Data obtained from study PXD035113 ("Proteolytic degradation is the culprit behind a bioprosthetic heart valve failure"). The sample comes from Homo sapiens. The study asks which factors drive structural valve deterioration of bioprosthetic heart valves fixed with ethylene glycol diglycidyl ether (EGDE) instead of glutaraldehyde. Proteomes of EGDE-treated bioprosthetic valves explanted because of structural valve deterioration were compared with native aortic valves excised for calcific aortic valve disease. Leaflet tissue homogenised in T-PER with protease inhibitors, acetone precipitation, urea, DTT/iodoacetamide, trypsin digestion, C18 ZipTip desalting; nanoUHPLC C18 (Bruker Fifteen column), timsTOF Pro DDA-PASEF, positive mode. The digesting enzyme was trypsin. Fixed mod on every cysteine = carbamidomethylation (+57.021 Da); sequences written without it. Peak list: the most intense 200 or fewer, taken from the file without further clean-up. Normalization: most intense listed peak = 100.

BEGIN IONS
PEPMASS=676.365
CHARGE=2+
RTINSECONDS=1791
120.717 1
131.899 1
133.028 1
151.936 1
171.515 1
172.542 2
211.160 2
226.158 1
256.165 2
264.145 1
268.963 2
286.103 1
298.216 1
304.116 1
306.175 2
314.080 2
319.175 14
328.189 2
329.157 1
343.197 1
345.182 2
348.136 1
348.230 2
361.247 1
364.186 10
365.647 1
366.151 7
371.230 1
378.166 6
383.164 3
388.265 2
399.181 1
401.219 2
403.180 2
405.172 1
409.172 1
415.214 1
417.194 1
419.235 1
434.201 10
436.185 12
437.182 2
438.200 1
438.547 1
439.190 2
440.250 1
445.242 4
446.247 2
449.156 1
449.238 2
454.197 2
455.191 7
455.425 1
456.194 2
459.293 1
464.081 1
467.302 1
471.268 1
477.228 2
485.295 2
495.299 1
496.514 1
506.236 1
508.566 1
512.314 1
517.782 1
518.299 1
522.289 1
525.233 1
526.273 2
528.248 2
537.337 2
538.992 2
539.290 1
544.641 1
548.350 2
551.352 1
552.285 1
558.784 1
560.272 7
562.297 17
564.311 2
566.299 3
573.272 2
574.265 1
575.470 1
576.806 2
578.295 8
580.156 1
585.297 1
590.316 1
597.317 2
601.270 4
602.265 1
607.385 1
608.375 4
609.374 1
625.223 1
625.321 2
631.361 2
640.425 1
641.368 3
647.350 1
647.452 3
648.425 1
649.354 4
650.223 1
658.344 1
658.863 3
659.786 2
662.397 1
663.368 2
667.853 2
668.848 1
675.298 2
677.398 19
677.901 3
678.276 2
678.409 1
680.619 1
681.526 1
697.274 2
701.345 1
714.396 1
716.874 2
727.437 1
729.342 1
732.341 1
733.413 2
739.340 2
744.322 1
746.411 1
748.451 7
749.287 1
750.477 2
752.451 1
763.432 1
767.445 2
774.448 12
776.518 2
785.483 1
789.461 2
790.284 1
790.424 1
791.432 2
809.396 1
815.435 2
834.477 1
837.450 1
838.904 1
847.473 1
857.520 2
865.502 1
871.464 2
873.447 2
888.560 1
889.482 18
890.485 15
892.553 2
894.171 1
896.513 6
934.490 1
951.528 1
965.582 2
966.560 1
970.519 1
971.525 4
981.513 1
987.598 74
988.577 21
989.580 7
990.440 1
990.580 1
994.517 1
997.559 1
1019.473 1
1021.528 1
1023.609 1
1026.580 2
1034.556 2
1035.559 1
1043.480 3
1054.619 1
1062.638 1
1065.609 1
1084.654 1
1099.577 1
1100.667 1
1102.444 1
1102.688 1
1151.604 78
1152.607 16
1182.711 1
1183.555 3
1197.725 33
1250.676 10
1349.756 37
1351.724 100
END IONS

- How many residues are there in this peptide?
  Residues: 12.

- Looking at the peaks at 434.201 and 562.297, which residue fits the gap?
  The difference is 128.096, which corresponds to lysine (K), residue mass 128.095.

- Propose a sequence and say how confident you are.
  1. TVYVDVLKDSGR | 99%

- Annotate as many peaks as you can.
  1351.72  precursor
1151.60  y10
889.48  y8
562.30  y5
1152.61  y10 isotope
890.49  y8 isotope
319.18  y3
774.45  y7
364.19  b3
434.20  y4
1250.68  y11
560.27  b5-H2O
378.17  internal YVD
445.24  y8++
971.53  y9-NH3
667.85  precursor-NH3++
328.19  internal DVL
871.46  y8-H2O
552.29  b10-NH3++

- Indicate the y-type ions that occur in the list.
  y3, y4, y5, y7, y8, y10 and y11.

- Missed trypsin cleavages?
  The chain stayed uncut after K8, which makes 1.

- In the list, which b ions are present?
  b3.